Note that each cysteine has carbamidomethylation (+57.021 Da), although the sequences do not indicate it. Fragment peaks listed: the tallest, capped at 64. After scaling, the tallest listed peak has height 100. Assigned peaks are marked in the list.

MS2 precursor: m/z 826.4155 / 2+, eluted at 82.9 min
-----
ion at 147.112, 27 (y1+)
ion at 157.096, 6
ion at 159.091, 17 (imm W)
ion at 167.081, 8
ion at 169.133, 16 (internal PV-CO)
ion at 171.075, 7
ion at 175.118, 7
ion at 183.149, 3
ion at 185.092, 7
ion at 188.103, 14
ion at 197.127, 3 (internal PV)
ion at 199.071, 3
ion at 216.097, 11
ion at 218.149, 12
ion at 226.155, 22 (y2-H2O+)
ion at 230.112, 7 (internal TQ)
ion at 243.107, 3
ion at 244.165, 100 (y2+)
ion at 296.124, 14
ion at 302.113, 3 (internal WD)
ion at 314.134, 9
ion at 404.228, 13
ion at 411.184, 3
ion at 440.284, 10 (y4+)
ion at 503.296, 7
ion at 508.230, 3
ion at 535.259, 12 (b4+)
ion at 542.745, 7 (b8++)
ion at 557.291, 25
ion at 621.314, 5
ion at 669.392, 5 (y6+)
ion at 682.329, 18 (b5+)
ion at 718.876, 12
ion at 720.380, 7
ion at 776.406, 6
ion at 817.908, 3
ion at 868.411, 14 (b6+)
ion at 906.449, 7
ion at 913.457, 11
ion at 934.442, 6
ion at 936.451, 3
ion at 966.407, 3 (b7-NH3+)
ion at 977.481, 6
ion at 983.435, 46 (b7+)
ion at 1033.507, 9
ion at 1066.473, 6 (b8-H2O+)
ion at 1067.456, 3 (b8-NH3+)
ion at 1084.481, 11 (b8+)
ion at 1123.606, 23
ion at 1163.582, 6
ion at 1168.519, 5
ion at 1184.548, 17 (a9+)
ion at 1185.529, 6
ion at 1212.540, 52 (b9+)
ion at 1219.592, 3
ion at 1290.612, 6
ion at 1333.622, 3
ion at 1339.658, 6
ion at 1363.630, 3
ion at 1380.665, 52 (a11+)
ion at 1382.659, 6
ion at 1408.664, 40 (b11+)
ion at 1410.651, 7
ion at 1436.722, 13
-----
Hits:
1. RSYQFWDTQPVPK	0.95
Modified residues: none; Elemental formula: C77H110N20O21; Mass error: +0.6 ppm; Explained intensity: 61%; Backbone bonds with an ion: 8 of 12; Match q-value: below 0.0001; Taxon: Homo sapiens; Measured neutral mass: 1650.816 Da

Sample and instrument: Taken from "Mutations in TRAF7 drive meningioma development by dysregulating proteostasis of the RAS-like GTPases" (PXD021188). The material is from Homo sapiens. Experimental condition: material: primary meningeal cells; extract: tryptic digest, total proteome. Protein digestion was performed with trypsin. Instrument of acquisition: Q Exactive HF.